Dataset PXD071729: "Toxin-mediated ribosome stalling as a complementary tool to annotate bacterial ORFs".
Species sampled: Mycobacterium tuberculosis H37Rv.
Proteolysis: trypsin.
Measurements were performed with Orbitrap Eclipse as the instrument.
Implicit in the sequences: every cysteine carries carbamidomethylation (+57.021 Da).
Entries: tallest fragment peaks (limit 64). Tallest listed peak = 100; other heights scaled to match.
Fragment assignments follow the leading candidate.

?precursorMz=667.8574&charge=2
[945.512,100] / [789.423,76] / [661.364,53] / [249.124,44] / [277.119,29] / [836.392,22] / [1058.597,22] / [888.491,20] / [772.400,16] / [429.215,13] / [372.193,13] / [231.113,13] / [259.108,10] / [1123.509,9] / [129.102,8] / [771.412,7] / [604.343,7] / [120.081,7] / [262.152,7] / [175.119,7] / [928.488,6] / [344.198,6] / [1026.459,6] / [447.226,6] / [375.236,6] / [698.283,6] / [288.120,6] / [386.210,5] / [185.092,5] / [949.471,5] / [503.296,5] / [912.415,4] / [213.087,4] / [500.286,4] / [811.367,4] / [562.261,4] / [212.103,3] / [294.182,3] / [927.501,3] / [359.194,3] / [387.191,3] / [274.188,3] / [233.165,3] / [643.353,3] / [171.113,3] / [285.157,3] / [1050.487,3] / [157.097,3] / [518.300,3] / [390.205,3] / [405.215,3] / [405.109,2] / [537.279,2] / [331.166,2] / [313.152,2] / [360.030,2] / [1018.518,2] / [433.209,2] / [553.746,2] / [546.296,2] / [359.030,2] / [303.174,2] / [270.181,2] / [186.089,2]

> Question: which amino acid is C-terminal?
R, arginine.

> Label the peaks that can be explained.
y1 +R 175.12, y2 +S 262.15, y3 +L 375.24, y4 +Q 503.30, y5 +T 604.34, y6 +G 661.36, y7 +Q 789.42, y8 +V 888.49, y9 +G 945.51, y10 +I 1058.60, b2 +EF 277.12, b3 +I 390.21, b4 +G 447.23, b5 +V 546.30, y6-H2O 643.35, y7-H2O 771.41, y7-NH3 772.40, y7-H2O(2+) 386.21, y9-H2O 927.50, y9-NH3 928.49, b2-H2O 259.11, b3-H2O 372.19, b4-H2O 429.22, a2 249.12, a5 518.30, GV-CO internal 129.10, GV internal 157.10, IG internal 171.11, QG internal 186.09, IGV internal 270.18, GVQ internal 285.16, Imm-F 120.08

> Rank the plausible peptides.
EFIGVQGTQLSR
Posterior probability: 99%
Alternatives: n/a
Further peaks fit a co-eluting peptide: TADVIPSDFAGSR/2 at m/z 668.33, with b3 288.12, b4 387.19, y5 537.28, y8 836.39, y9 949.47